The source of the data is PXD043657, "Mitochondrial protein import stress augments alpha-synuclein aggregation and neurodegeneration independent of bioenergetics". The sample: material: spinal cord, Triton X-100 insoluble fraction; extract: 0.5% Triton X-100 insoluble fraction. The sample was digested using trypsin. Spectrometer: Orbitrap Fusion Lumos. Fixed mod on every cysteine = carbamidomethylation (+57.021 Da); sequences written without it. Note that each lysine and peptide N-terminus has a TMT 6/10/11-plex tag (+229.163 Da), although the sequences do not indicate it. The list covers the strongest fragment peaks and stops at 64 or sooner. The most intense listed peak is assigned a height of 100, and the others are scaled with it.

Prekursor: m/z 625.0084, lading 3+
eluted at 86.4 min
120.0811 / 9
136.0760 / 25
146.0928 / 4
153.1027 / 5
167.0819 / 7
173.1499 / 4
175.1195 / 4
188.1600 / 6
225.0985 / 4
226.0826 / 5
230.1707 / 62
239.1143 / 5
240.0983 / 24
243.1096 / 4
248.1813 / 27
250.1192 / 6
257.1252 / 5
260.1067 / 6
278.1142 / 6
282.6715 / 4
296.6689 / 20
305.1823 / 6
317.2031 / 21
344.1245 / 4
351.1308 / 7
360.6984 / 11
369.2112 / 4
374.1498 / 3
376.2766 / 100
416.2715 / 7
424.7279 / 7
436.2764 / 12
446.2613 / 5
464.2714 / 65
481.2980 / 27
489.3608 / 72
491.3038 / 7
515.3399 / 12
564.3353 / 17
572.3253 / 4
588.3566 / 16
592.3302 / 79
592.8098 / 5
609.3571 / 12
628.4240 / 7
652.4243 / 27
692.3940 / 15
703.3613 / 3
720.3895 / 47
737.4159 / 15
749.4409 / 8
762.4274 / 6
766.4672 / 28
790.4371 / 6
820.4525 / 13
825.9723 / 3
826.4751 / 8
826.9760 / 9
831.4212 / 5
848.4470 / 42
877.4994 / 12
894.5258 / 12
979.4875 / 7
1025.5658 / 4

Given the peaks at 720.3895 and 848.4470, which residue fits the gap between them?
Between the peaks lies a gap of 128.0575, matching glutamine (Q), for which the residue mass is 128.0586.

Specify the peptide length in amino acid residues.
Length: 11 residues.

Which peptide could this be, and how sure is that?
1. SFQQQMQNYLK (confidence 99%)

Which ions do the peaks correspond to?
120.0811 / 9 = immonium F
136.0760 / 25 = immonium Y
146.0928 / 4 = ?
153.1027 / 5 = ?
167.0819 / 7 = ?
173.1499 / 4 = ?
175.1195 / 4 = ?
188.1600 / 6 = ?
225.0985 / 4 = ?
226.0826 / 5 = ?
230.1707 / 62 = tag ion
239.1143 / 5 = ?
240.0983 / 24 = ?
243.1096 / 4 = internal QN
248.1813 / 27 = ?
250.1192 / 6 = internal NY-CO
257.1252 / 5 = internal QQ
260.1067 / 6 = internal QM
278.1142 / 6 = internal NY
282.6715 / 4 = ?
296.6689 / 20 = ?
305.1823 / 6 = ?
317.2031 / 21 = b_1
344.1245 / 4 = ?
351.1308 / 7 = ?
360.6984 / 11 = ?
369.2112 / 4 = ?
374.1498 / 3 = internal MQN
376.2766 / 100 = y_1
416.2715 / 7 = ?
424.7279 / 7 = ?
436.2764 / 12 = a_2
446.2613 / 5 = b_2-H2O
464.2714 / 65 = b_2
481.2980 / 27 = ?
489.3608 / 72 = y_2
491.3038 / 7 = ?
515.3399 / 12 = ?
564.3353 / 17 = a_3
572.3253 / 4 = ?
588.3566 / 16 = ?
592.3302 / 79 = b_3
592.8098 / 5 = ?
609.3571 / 12 = ?
628.4240 / 7 = ?
652.4243 / 27 = y_3
692.3940 / 15 = a_4
703.3613 / 3 = b_4-NH3
720.3895 / 47 = b_4
737.4159 / 15 = ?
749.4409 / 8 = y_4-NH3
762.4274 / 6 = ?
766.4672 / 28 = y_4
790.4371 / 6 = ?
820.4525 / 13 = a_5
825.9723 / 3 = ?
826.4751 / 8 = ?
826.9760 / 9 = ?
831.4212 / 5 = b_5-NH3
848.4470 / 42 = b_5
877.4994 / 12 = y_5-NH3
894.5258 / 12 = y_5
979.4875 / 7 = b_6
1025.5658 / 4 = y_6

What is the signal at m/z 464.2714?
At m/z 464.2714: b_2, corresponding to the first 2 residues (SF), charge 1+.

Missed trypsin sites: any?
There are none.

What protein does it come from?
CD63 antigen (Cd63, P41731), residues 118 to 128.